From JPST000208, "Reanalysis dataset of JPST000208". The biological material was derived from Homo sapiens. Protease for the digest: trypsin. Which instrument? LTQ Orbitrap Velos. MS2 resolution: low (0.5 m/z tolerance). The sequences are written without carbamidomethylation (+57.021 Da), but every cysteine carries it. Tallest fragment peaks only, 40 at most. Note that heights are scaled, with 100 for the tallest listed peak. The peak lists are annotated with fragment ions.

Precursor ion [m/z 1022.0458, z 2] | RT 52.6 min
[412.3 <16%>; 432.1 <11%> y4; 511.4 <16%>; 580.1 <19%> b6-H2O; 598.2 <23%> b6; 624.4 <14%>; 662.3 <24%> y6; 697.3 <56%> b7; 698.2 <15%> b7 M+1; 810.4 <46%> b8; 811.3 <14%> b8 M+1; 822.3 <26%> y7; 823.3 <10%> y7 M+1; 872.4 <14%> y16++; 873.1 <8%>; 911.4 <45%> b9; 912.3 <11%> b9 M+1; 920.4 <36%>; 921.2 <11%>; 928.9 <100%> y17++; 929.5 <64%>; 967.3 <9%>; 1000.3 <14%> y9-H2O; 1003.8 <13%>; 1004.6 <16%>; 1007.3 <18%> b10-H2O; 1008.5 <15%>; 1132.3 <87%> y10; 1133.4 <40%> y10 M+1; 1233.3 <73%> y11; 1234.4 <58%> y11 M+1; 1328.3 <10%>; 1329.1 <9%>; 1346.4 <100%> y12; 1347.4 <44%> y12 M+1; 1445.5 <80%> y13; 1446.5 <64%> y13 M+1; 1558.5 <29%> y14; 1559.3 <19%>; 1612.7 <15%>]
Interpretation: ADLGKIVLTNPVCTEVGEK [99%]
Modified residues: only the fixed ones
Calculated mass: 2042.0718 Da
Precursor error: +2.6 ppm
Share of listed intensity explained: 79%
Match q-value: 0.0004
Precursor neutral mass: 2042.077 Da
Residues the ladder does not order: A1-D2, G4-K5, N10-V12, T14-E15, V16-K19